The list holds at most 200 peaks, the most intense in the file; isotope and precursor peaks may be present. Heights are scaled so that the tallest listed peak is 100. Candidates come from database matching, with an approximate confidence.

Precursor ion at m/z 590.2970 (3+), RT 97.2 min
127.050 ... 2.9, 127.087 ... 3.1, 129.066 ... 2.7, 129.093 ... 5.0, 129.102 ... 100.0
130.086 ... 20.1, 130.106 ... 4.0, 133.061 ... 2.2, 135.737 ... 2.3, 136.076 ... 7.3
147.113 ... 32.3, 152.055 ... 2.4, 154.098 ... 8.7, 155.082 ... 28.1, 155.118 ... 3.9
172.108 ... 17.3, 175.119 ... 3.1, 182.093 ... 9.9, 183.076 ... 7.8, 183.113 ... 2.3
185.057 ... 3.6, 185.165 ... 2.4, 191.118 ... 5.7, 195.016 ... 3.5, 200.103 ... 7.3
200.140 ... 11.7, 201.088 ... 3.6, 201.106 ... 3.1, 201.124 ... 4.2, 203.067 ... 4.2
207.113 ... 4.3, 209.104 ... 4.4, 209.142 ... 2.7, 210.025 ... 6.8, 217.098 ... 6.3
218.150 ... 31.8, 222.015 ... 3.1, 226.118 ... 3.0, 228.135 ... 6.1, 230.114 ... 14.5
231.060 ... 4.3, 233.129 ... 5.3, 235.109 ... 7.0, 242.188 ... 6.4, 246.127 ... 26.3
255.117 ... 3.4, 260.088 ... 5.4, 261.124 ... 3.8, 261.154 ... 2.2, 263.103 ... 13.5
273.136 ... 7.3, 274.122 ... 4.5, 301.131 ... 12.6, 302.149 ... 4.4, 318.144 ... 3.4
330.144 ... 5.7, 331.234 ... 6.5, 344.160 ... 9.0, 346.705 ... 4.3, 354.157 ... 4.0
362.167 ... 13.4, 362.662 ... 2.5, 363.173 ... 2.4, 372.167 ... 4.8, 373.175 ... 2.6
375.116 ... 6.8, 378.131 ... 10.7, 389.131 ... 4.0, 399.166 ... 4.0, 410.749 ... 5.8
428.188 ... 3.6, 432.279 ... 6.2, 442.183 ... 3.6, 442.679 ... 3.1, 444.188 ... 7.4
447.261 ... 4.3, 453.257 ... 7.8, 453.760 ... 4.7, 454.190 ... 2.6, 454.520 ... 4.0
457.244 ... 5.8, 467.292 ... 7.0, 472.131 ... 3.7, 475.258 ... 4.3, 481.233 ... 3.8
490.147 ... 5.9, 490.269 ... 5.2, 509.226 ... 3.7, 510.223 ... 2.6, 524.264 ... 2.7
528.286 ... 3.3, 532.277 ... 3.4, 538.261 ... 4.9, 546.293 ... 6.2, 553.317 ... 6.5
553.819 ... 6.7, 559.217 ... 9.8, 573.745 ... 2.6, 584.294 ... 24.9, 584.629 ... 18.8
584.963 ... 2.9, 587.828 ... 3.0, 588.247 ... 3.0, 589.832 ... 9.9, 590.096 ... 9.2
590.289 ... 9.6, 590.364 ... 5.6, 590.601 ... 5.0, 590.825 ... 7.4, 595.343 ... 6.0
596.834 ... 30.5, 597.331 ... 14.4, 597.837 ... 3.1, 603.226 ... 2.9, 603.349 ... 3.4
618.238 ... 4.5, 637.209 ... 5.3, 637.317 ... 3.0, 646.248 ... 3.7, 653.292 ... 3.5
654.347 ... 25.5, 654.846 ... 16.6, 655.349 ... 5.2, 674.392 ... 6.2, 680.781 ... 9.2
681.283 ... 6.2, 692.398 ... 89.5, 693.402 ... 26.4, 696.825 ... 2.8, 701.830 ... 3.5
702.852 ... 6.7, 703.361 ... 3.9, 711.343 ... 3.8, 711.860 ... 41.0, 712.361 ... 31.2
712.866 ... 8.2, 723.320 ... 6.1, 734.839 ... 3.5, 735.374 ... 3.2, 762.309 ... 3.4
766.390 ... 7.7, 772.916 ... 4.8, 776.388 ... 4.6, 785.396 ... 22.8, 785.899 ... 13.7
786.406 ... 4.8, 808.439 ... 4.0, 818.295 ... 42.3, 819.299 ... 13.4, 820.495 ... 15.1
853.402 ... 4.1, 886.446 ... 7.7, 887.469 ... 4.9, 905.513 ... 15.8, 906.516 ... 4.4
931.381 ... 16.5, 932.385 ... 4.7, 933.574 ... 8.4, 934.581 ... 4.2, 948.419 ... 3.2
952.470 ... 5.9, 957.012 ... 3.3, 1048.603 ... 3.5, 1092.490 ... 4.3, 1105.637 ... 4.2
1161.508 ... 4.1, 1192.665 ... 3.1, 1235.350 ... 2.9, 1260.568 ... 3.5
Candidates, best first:
1) QAFDDSGDLKPYTIAK (prob. 0.99)
Modifications: none; Elemental formula: C79H121N19O27; Theoretical neutral mass: 1767.8679 Da; Bond coverage: 14 of 15; Order taken from the database: Q1-A2
Assigned peaks:
129.102	y1-H2O
692.398	y6
818.295	b8-H2O
711.860	y13++
147.113	y1
218.150	y2
712.361	y13++ isotope
596.834	y11++
693.402	y6 isotope
654.347	y12++
584.294	parent-H2O+++
785.396	y14++
130.086	y1-NH3
584.629	parent-H2O+++ isotope
172.108	a2
654.846	y12++ isotope
931.381	b9-H2O
820.495	y7
597.331	y11++ isotope
785.899	y14++ isotope
263.103	internal FD
819.299	b8-H2O isotope
200.140	y2-H2O
378.131	internal FDD
182.093	b2-H2O
559.217	b5-H2O
933.574	y8
712.866	y13++ 2nd isotope
183.076	b2-NH3
444.188	b4-H2O
136.076	Imm-Y
200.103	b2
467.292	y8++
235.109	internal FD-CO
375.116	internal DDSG
553.819	y10++ isotope
702.852	y13-H2O++
331.234	y3
553.317	y10++
242.188	internal LK
546.293	internal PYTIA
674.392	y6-H2O
432.279	y4
595.343	y5
410.749	y7++
330.144	b3-NH3
260.088	internal DSG
233.129	internal PY-CO
655.349	y12++ 2nd isotope
490.269	internal KPYT
786.406	y14++ 2nd isotope
932.385	b9-H2O isotope
776.388	y14-H2O++
475.258	internal PYTI
346.705	y6++
231.060	internal DD
934.581	y8 isotope
201.124	y2-NH3
203.067	internal DS
1105.637	y10
130.106	y1-H2O isotope
261.124	internal PY
646.248	b6-H2O
185.057	internal DS-H2O
1048.603	y9
597.837	y11++ 2nd isotope
1192.665	y11
587.828	y11-H2O++
584.963	parent-H2O+++ 2nd isotope
373.175	internal SGDL

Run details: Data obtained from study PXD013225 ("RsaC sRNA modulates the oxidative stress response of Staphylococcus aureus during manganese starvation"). Species of origin: Staphylococcus aureus. Protein digestion was performed with trypsin.